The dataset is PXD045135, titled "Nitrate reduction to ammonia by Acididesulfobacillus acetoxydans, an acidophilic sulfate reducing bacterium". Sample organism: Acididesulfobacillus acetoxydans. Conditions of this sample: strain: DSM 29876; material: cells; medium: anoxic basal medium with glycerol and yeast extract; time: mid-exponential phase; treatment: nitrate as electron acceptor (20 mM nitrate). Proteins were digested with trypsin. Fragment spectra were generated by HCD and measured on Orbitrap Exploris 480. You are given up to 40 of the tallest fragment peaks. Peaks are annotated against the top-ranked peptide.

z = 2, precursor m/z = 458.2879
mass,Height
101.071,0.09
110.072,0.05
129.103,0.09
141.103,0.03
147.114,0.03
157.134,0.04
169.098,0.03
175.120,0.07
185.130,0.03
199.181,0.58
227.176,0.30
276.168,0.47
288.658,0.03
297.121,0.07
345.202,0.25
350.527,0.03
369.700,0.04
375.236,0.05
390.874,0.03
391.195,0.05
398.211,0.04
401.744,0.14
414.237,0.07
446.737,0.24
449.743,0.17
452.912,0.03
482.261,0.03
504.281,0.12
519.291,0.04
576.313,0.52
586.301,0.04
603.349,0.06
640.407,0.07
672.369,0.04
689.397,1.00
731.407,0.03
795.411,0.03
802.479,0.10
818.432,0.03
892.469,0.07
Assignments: 175.120 (y1), 276.168 (y2), 391.195 (y3), 519.291 (y4), 576.313 (y5), 288.658 (y5(2+)), 689.397 (y6), 345.202 (y6(2+)), 802.479 (y7), 401.744 (y7(2+)), 227.176 (b2), 640.407 (b6), 672.369 (y6-NH3), 199.181 (a2), 414.237 (int. IGKD)
First choice: IIIGKDTR 99%
Formula: C40H74N12O12
Intensity explained: 72%
Backbone bonds with an ion: 7 of 7
Protein's organism: Acididesulfobacillus acetoxydans
Residues whose order the peaks leave open: none
Probably co-isolated: LAQPAPGPHEVTR [z=3] - 185.130 (b2), 375.236 (y3), 504.281 (y4), 795.411 (y7), 892.469 (y8)